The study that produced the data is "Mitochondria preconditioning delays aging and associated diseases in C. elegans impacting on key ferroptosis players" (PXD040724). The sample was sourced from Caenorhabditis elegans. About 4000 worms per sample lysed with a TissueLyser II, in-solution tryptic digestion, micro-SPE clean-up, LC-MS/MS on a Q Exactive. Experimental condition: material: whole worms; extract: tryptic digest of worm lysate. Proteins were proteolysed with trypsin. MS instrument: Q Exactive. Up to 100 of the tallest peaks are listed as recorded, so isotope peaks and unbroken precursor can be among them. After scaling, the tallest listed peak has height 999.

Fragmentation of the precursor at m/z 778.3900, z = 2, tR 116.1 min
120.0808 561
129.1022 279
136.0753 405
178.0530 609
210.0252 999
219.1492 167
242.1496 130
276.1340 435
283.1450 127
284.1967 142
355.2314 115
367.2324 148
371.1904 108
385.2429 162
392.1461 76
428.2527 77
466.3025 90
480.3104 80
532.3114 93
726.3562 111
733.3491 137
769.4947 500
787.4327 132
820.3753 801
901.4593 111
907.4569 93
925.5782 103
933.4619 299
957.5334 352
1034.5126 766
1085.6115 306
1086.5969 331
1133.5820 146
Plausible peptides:
* GFAFVTLSSAEAAER	0.90
Calculated monoisotopic mass: 1554.7678 Da | Error: -1.5 ppm | Backbone bonds with an ion: 6 of 14 | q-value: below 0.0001 | Source protein: Tar DNA-binding protein homolog 1 (tdp-1, D0VWM8) | Residues: 306-320 | Stretches of unproven order: G1-A3, S9-R15
Interpreted peaks: imm(F) 120.0808 | b3 276.1340 | y7 733.3491 | y8 820.3753 | y9 933.4619 | y10 1034.5126 | y11 1133.5820